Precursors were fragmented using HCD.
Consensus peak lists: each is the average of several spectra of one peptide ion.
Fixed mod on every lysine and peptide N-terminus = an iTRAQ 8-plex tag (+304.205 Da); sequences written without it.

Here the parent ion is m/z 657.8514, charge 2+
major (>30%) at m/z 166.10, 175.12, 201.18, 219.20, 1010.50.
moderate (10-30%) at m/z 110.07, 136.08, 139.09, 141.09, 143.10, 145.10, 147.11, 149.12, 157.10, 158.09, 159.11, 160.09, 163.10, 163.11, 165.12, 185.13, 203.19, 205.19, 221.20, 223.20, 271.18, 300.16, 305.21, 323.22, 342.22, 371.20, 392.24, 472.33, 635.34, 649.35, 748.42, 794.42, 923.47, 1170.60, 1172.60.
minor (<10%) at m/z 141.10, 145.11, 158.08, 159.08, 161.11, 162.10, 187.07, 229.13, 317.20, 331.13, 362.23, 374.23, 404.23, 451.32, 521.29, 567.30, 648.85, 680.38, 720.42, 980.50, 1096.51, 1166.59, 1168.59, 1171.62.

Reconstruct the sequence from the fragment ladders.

Converting the precursor at m/z 657.8514 (2+) to neutral mass gives 1313.688 Da.

y series read C-terminus first; origin at water plus a proton (19.018):
y1 175.12: +156.10 = R
y3 317.20: +142.08 = possibly A + A
y4 404.23: +87.03 = S
y5 567.30: +163.07 = Y
y6 680.38: +113.08 = L/I
y7 794.42: +114.04 = N
y8 923.47: +129.05 = E
From the final y ion to the whole peptide (MH+): 391.23 = S with the terminal +304.21

Reading the b ions from the N-terminus, with a proton (1.007) as the start:
b1 392.24: +391.23 = S with the terminal +304.21
b2 521.29: +129.05 = E
b3 635.34: +114.05 = N
b4 748.42: +113.08 = L/I

Result: SENLYS[gap 142.08]R, incomplete where a mass is shown. L stands for leucine or isoleucine, which have the same mass.

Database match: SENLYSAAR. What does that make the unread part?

The gap of 142.08 is AA, calculated 142.074.
Peptide mass: 1313.688 Da (calculated).

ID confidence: 0.99
Explained peaks: y1 (175.12) | y3 (317.20) | y4 (404.23) | y5 (567.30) | y6 (680.38) | y7 (794.42) | y8 (923.47) | b1 (392.24) | b2 (521.29) | b3 (635.34) | b4 (748.42) | y1-NH3 (158.09) | y2-NH3 (229.13) | a4 (720.42) | prec-H2O^2+ (648.85) | imm Y (136.08) | cleaved tag (305.21) | prec-H2O^2+ M+1 (649.35)